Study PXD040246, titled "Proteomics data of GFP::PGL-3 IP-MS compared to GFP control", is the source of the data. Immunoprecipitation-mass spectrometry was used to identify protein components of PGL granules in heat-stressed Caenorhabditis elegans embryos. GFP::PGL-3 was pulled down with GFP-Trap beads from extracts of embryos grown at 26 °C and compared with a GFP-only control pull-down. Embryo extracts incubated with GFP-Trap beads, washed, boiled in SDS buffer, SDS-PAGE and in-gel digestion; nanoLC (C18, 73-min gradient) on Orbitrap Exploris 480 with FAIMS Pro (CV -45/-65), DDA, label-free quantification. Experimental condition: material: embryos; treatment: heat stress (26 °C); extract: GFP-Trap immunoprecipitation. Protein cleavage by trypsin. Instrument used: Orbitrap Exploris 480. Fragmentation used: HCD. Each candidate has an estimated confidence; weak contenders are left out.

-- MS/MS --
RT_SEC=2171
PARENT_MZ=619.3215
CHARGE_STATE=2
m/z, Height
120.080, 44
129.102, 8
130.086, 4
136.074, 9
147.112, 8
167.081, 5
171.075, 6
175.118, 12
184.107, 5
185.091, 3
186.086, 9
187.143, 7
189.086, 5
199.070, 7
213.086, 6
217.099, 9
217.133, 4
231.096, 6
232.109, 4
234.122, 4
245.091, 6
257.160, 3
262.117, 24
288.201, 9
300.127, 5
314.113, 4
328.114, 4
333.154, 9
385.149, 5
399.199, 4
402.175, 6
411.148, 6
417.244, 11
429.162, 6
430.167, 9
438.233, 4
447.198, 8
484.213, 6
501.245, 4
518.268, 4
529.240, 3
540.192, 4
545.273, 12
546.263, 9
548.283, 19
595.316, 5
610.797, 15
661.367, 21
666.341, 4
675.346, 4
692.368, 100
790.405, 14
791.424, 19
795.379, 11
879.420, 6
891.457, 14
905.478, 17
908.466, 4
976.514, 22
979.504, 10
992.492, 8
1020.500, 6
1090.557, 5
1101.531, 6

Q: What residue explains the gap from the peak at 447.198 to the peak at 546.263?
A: The peaks are 99.065 apart, matching valine (V) with residue mass 99.068.

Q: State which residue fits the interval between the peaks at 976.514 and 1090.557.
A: The gap equals 114.043 and corresponds to asparagine (N), which has a residue mass of 114.043.

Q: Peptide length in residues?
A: Residues: 11.

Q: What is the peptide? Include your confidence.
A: FNANVPYSGLR
How sure: 99%

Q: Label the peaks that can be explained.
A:
120.080 → imm F
136.074 → imm Y
175.118 → y1
186.086 → int(NA)
234.122 → a2
245.091 → b2-NH3
262.117 → b2
288.201 → y2
300.127 → int(NAN)
333.154 → b3
399.199 → int(NANV)
430.167 → b4-NH3
447.198 → b4
518.268 → a5
529.240 → b5-NH3
546.263 → b5
595.316 → y5
610.797 → prec-NH3(2+)
675.346 → y6-NH3
692.368 → y6
905.478 → y8
976.514 → y9
1090.557 → y10

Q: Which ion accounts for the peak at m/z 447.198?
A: The peak at m/z 447.198 comes from b4, that is, the first 4 residues (FNAN), charge 1+.

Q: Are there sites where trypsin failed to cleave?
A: No, none.